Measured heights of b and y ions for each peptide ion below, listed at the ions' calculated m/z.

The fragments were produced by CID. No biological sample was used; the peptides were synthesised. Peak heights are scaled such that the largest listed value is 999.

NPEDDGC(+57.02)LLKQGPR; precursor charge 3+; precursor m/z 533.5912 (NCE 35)
165.100; 3 y3++ / 175.119; 22 y1 / 212.103; 88 b2 / 229.130; 17 y4++ / 272.172; 48 y2
293.177; 170 y5++ / 329.193; 182 y3 / 341.146; 107 b3 / 349.719; 99 y6++ / 406.261; 105 y7++
456.173; 66 b4 / 457.252; 452 y4 / 514.787; 674 y9++ / 571.199; 64 b5 / 572.301; 320 y10++
585.347; 112 y5 / 628.221; 10 b6 / 629.814; 999 y11++ / 635.790; 33 b11++ / 664.301; 21 b12++
694.335; 682 y12++ / 698.431; 78 y6 / 742.862; 267 y13++ / 788.252; 17 b7 / 811.515; 10 y7
901.336; 18 b8 / 971.545; 1 y8 / 1014.420; 17 b9 / 1028.567; 1 y9 / 1142.515; 5 b10
1143.594; 3 y10 / 1270.573; 1 b11

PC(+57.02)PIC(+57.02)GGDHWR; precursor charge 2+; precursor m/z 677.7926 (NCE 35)
258.091; 267 b2 / 335.656; 16 y5++ / 355.143; 37 b3 / 361.198; 67 y2 / 364.167; 20 y6++
444.182; 56 y7++ / 468.228; 74 b4 / 498.257; 243 y3 / 549.251; 491 y9++ / 613.284; 265 y4
628.258; 116 b5 / 629.266; 420 y10++ / 670.306; 76 y5 / 727.327; 110 y6 / 742.301; 10 b7
857.328; 386 b8 / 887.358; 187 y7 / 994.387; 46 b9 / 1000.442; 51 y8 / 1097.495; 999 y9
1180.466; 94 b10 / 1257.525; 14 y10

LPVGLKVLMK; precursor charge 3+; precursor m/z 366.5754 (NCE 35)
147.113; 37 y1 / 196.122; 9 y3++ / 211.144; 25 b2 / 245.657; 22 y4++ / 278.153; 21 y2
309.704; 54 y5++ / 310.213; 54 b3 / 354.244; 79 b7++ / 366.246; 17 y6++ / 367.234; 4 b4
391.237; 21 y3 / 394.757; 48 y7++ / 444.291; 154 y8++ / 480.318; 21 b5 / 490.306; 35 y4
492.817; 999 y9++ / 608.413; 19 b6 / 618.401; 9 y5 / 707.481; 3 b7 / 731.485; 1 y6
788.506; 12 y7 / 820.565; 4 b8

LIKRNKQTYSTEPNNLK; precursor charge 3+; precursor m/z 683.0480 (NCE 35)
227.175; 20 b2 / 256.189; 2 b4++ / 260.197; 19 y2 / 293.171; 1 y5++ / 313.211; 5 b5++
355.270; 7 b3 / 374.240; 27 y3 / 377.258; 136 b6++ / 408.217; 5 y7++ / 441.288; 129 b7++
451.733; 25 y8++ / 488.283; 22 y4 / 491.811; 200 b8++ / 511.371; 29 b4 / 533.264; 23 y9++
573.343; 466 b9++ / 583.788; 12 y10++ / 585.336; 756 y5 / 616.859; 421 b10++ / 625.414; 62 b5
647.817; 28 y11++ / 667.383; 131 b11++ / 711.865; 15 y12++ / 714.378; 176 y6 / 731.904; 999 b12++
753.509; 182 b6 / 768.886; 13 y13++ / 780.431; 21 b13++ / 815.426; 316 y7 / 837.452; 225 b14++
846.937; 97 y14++ / 881.568; 64 b7 / 894.474; 549 b15++ / 902.458; 752 y8 / 910.984; 393 y15++
951.016; 460 b16++ / 982.616; 14 b8 / 1065.521; 231 y9 / 1145.679; 20 b9 / 1166.569; 175 y10
1232.711; 7 b10 / 1294.627; 20 y11 / 1333.759; 3 b11 / 1422.722; 1 y12 / 1462.801; 12 b12
1559.854; 1 b13

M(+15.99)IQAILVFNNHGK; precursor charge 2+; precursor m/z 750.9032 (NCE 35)
261.127; 80 b2 / 341.193; 90 y3 / 389.185; 124 b3 / 408.212; 26 y7++ / 455.236; 57 y4
460.222; 409 b4 / 464.754; 24 y8++ / 521.296; 20 y9++ / 556.814; 70 y10++ / 569.279; 234 y5
573.307; 376 b5 / 620.844; 299 y11++ / 649.340; 84 b11++ / 677.385; 166 y12++ / 686.391; 577 b6
716.347; 658 y6 / 785.459; 136 b7 / 815.416; 575 y7 / 928.500; 999 y8 / 932.527; 95 b8
1041.584; 382 y9 / 1046.570; 29 b9 / 1112.621; 255 y10 / 1160.613; 14 b10 / 1240.680; 304 y11
1297.672; 93 b11 / 1353.764; 69 y12 / 1354.694; 106 b12

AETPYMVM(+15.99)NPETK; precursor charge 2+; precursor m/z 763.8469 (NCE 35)
248.160; 15 y2 / 302.135; 27 b3 / 368.171; 1 y6++ / 377.203; 4 y3 / 399.187; 1 b4
474.256; 57 y4 / 483.225; 2 y8++ / 562.251; 18 b5 / 564.757; 6 y9++ / 588.299; 64 y5
613.283; 999 y10++ / 663.807; 533 y11++ / 693.291; 44 b6 / 728.328; 6 y12++ / 735.334; 135 y6
792.360; 54 b7 / 834.403; 125 y7 / 939.395; 34 b8 / 965.443; 86 y8 / 1053.438; 41 b9
1128.506; 33 y9 / 1150.491; 2 b10 / 1225.559; 151 y10 / 1279.533; 15 b11 / 1326.607; 24 y11
1380.581; 23 b12